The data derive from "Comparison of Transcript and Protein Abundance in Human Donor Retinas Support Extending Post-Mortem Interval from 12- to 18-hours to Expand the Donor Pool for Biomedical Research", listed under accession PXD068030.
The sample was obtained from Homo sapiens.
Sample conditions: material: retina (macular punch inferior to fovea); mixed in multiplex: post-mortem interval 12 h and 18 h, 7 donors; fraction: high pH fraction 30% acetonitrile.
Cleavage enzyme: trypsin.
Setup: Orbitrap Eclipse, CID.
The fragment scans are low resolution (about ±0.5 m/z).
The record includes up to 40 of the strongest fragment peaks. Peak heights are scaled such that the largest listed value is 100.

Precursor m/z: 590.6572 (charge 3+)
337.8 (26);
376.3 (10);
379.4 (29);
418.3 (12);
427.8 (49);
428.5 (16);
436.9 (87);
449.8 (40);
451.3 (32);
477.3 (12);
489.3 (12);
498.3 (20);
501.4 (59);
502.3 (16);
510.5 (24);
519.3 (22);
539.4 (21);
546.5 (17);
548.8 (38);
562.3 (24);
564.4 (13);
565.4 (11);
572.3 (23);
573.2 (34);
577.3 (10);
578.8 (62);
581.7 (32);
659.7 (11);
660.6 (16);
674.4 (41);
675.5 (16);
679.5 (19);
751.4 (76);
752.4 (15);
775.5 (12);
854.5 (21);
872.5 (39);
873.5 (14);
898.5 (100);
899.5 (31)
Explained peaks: y(5) = 577.3, y(6) +P = 674.4, y(6)^2+ = 337.8, y(7) +T = 775.5, y(8) +P = 872.5, y(8)^2+ = 436.9, y(9)^2+ +F = 510.5, b(2) +(+304.21)-SF = 539.4, b(4) +PD = 751.4, b(5) +F = 898.5, b(6)^2+ +P = 498.3, b(7)^2+ +T = 548.8, y(7)-H2O^2+ = 379.4, y(8)-H2O = 854.5, b(6)-H2O^2+ = 489.3, b(4) isotope = 752.4, y(8) isotope = 873.5, b(5) isotope = 899.5
Candidates, best first:
1. (+304.21)-SFPDFPTPGVVFR (99%)
Calculated monoisotopic mass: 1768.9473 Da | Precursor error: +1.4 ppm | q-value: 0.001 | Source protein: Adenine phosphoribosyltransferase (APRT, P07741) | Protein positions: 15-27 | Protein's organism: Homo sapiens | Observed mass: 1768.950 Da